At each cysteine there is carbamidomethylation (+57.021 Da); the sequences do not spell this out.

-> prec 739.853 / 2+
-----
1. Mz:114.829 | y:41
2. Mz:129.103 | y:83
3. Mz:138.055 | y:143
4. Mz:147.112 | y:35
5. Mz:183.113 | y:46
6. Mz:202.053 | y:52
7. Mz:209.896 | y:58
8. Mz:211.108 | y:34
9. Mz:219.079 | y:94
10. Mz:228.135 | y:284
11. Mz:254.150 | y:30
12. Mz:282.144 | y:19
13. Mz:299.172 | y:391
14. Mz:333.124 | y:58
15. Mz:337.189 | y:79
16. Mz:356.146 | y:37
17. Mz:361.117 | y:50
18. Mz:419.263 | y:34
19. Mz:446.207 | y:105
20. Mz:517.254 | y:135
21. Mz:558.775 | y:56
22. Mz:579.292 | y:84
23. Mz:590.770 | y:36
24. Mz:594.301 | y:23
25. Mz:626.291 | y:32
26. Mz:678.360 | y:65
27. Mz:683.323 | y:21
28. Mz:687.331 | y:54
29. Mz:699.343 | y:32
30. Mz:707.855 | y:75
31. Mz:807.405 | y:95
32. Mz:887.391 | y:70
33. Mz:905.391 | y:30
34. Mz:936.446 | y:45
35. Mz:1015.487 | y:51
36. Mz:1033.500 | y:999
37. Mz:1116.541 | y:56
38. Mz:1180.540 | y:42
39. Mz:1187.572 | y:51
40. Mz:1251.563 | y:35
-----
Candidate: LNAM[Oxidation]PEEVCSGKK (very high, 99%)
Modified residues: oxidation on M4
Chemical formula: C60H103N17O22S2
Bond coverage: 9 of 12
Protein: (R)-2-hydroxyisocaproyl-CoA dehydratase beta subunit (hadC, Q5U923)
Residues: 219-231
Neutral mass: 1477.691 Da
Residues the ladder does not order: L1-N2, S10-K12
Fragment annotation: 129.103 -> y1-H2O; 147.112 -> y1; 211.108 -> b2-NH3; 219.079 -> internal AM[Oxidation]; 228.135 -> b2; 282.144 -> b3-NH3; 299.172 -> b3; 333.124 -> internal NAM[Oxidation]; 356.146 -> internal PEE; 419.263 -> y4; 446.207 -> b4; 517.254 -> y9++; 558.775 -> y10-CH4SO++; 579.292 -> y5; 590.770 -> y10++; 626.291 -> y11++; 678.360 -> y6; 707.855 -> parent-CH4SO++; 807.405 -> y7; 936.446 -> y8; 1015.487 -> y9-H2O; 1033.500 -> y9; 1116.541 -> y10-CH4SO; 1180.540 -> y10; 1187.572 -> y11-CH4SO; 1251.563 -> y11

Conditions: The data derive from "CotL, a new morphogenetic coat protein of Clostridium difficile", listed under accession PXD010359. Biological source: Clostridioides difficile 630. Conditions of this sample: strain: 630; material: spores; extract: total spore proteins, urea 8 M. Cleaved with trypsin. Mass spectrometer: Q Exactive HF. Fragmentation method: HCD.